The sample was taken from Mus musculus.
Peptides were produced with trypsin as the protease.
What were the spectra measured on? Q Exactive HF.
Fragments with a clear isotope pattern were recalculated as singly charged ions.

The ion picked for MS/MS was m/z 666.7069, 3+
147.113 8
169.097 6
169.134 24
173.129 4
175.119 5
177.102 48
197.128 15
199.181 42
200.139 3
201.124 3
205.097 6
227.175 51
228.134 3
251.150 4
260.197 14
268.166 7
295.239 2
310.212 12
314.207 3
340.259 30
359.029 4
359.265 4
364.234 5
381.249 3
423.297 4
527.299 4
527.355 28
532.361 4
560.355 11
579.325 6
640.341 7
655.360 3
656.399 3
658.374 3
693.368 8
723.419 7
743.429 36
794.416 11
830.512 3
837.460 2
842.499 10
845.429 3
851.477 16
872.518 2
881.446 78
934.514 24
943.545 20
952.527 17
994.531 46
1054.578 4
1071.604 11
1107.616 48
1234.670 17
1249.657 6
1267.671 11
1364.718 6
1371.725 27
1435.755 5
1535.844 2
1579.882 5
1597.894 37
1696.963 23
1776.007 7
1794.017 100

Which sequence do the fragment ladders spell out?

The neutral mass calculated from the precursor m/z 666.7069 and charge 3+ is 1997.099 Da.

y ions read from the C-terminal end; the starting point is water plus a proton (19.018):
y1 147.113: +128.095 = K
y2 260.197: +113.084 = L/I
y3 359.265: +99.068 = V
y5 527.355: +168.090 = a gap (could be A + P, in either order)
y6 656.399: +129.044 = E
y7 743.429: +87.030 = S
y8 842.499: +99.070 = V
y9 943.545: +101.046 = T
y10 1071.604: +128.059 = Q
y11 1234.670: +163.066 = Y
y12 1371.725: +137.055 = H
y14 1597.894: +226.169 = maybe L/I + L/I
y15 1696.963: +99.069 = V
y16 1794.017: +97.054 = P
Spacing between the final y ion and MH+: 204.09 = a gap (could be F + G, in either order)

Sequence with mass gaps: [gap 204.09]PV[gap 226.169]HYQTVSE[gap 168.090]VLK. Any L could be I.

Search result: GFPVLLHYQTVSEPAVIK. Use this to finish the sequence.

Gap 204.09 -> GF (204.090)
Gap 226.169 -> LL (226.168)
Gap 168.090 -> PA (168.090)
Peptide mass: 1997.099 Da (calculated).

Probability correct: 0.99
Fragment annotation: 147.113 y1 | 169.097 PA internal | 169.134 PV-CO internal | 173.129 TV-CO internal | 177.102 a2 | 197.128 PV internal | 199.181 LL-CO internal | 201.124 TV internal | 205.097 b2 | 227.175 LL internal | 251.150 LH internal | 260.197 y2 | 268.166 PAV internal | 310.212 PVL internal | 359.265 y3 | 364.234 LLH internal | 381.249 PAVI internal | 423.297 PVLL internal | 527.299 y10-H2O++ | 527.355 y5 | 560.355 PVLLH internal | 656.399 y6 | 723.419 PVLLHY internal | 743.429 y7 | 842.499 y8 | 943.545 y9 | 1054.578 y10-NH3 | 1071.604 y10 | 1234.670 y11 | 1371.725 y12 | 1579.882 y14-H2O | 1597.894 y14 | 1696.963 y15 | 1776.007 y16-H2O | 1794.017 y16